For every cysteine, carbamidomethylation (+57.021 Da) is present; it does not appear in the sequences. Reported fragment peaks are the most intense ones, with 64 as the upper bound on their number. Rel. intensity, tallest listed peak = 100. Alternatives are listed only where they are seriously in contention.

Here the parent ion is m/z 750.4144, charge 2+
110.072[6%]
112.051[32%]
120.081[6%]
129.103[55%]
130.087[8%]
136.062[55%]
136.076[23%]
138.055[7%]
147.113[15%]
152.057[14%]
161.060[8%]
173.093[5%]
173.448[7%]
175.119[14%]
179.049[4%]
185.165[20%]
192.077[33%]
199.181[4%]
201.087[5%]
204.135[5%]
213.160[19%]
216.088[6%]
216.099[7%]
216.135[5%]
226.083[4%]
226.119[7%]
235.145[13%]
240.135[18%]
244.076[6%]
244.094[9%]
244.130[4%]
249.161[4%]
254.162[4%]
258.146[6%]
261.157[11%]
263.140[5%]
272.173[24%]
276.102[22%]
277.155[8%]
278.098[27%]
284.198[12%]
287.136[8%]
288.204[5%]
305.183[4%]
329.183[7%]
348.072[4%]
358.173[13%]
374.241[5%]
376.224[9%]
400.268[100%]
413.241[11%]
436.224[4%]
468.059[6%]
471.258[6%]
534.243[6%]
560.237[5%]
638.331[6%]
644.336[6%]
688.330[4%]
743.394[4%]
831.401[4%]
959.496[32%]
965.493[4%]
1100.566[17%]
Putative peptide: VLAEKPAEFDPRK (very strong, 98%)
Theoretical neutral mass: 1498.8144 Da; Bonds covered: 6 of 12; Neutral mass: 1498.814 Da; Order taken from the database: V1-L2, P6-D10, P11-R12
Peak labels:
| m/z | ion |
|---|---|
| 400.268 | y3 |
| 129.103 | y1-H2O |
| 959.496 | y8 |
| 185.165 | a2 |
| 213.160 | b2 |
| 1100.566 | b10 |
| 147.113 | y1 |
| 284.198 | b3 |
| 413.241 | b4 |
| 130.087 | y1-NH3 |
| 329.183 | int AEK |
| 120.081 | Imm-F |
| 644.336 | y11^2 |
| 560.237 | int PAEFD |

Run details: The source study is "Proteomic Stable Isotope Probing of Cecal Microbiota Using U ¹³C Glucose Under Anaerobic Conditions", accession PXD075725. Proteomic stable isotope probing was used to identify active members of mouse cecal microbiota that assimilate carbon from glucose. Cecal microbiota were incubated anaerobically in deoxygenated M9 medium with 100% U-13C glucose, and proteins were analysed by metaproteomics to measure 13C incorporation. Recorded for this sample: organism: mouse cecal microbiota; treatment: 100% U-13C glucose labelling; medium: deoxygenated M9 medium with 0.3 g/L sodium thioglycolate; setting: anaerobic incubation. The proteins were cleaved with trypsin. Setup: Orbitrap Fusion Lumos, HCD.